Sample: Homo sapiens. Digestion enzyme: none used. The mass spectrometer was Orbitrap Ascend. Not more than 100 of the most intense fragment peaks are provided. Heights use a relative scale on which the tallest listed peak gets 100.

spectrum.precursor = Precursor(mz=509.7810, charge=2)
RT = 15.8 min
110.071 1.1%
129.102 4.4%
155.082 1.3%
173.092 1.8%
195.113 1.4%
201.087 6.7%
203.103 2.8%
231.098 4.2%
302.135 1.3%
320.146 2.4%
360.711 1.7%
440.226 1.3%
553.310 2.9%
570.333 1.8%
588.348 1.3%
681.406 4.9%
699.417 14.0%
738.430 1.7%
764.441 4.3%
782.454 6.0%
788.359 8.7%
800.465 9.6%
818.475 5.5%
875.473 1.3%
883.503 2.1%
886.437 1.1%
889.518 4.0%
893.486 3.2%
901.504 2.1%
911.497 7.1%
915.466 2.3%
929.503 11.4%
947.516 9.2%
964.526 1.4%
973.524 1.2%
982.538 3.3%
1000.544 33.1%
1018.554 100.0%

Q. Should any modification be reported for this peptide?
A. No, nothing to report.

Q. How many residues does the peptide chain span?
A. Number of residues: 9.

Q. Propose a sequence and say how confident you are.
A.
  EATRLKTEA: 0.99

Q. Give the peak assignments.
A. 173.09 = a2, 201.09 = b2, 302.14 = b3, 320.15 = y3, 440.23 = b4-18, 553.31 = b5-18, 681.41 = b6-18, 699.42 = b6, 782.45 = b7-18, 800.47 = b7, 818.48 = y7, 889.52 = y8, 911.50 = b8-18, 929.50 = b8, 1018.55 = p

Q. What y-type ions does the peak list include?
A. y3, y7 and y8.

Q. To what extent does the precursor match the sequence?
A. +1.9 ppm, based on a calculated m/z of 509.7800.